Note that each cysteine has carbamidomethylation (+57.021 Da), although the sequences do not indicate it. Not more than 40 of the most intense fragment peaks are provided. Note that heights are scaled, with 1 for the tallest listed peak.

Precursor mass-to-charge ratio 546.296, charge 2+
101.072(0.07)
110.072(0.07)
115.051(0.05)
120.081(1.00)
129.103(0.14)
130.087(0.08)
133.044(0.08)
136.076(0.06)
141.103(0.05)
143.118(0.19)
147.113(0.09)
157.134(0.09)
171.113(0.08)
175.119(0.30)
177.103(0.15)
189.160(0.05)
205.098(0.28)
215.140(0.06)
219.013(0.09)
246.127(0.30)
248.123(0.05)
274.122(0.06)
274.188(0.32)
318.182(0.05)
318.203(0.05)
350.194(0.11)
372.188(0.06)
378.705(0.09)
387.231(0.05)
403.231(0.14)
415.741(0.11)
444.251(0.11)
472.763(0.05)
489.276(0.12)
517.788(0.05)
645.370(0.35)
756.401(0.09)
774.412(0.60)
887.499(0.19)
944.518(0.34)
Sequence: FGIEK[GG]EVR (99%)
Chemical formula: C48H78N14O15
Cleavages seen: 7 of 7
Residues the ladder does not order: none
Interpreted peaks:
175.12 y1
274.19 y2
403.23 y3
645.37 y4
774.41 y5
887.50 y6
444.25 y6++
944.52 y7
472.76 y7++
205.10 b2
318.18 b3
756.40 y5-H2O
378.71 y5-H2O++
177.10 a2
143.12 internal GI-CO
171.11 internal GI
372.19 internal EK[GG]
120.08 immonium F

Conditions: The sample comes from Homo sapiens. Sample conditions: strain: U2OS; material: cells; treatment: MG132 (proteasome inhibitor); dose: 10 µM; time: 4 h; medium: DMEM with 10% fetal bovine serum; extract: diGly (K-ε-GG) antibody enrichment; fraction: pool P1. Proteolytic enzyme: trypsin. The measurements used Q Exactive as the mass spectrometer and HCD for fragmentation.